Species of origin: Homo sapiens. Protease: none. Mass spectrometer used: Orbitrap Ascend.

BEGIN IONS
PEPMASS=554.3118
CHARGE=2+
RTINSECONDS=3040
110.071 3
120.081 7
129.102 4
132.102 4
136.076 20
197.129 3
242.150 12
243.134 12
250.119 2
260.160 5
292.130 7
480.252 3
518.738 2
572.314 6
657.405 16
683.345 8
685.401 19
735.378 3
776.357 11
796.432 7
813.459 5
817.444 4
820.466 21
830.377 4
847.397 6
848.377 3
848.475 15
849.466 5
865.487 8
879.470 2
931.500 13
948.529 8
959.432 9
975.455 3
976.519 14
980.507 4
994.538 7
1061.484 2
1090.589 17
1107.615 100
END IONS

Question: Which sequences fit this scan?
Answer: REKSAIYQL
Chance of being right: 99%

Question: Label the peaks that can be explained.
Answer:
y(1): 132.102
Imm-Y: 136.076
y(2)-H2O: 242.150
y(2)-NH3: 243.134
y(2): 260.160
b(8)-NH3(2+): 480.252
b(5): 572.314
a(6): 657.405
b(6): 685.401
a(8): 948.529
b(8): 976.519
prec: 1107.615

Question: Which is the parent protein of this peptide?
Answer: Desmoplakin (DSP, P15924), residues 243 to 251.

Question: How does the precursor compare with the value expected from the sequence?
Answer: Error in ppm: +0.6 (calculated m/z 554.3115).

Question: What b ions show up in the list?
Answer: b5, b6 and b8.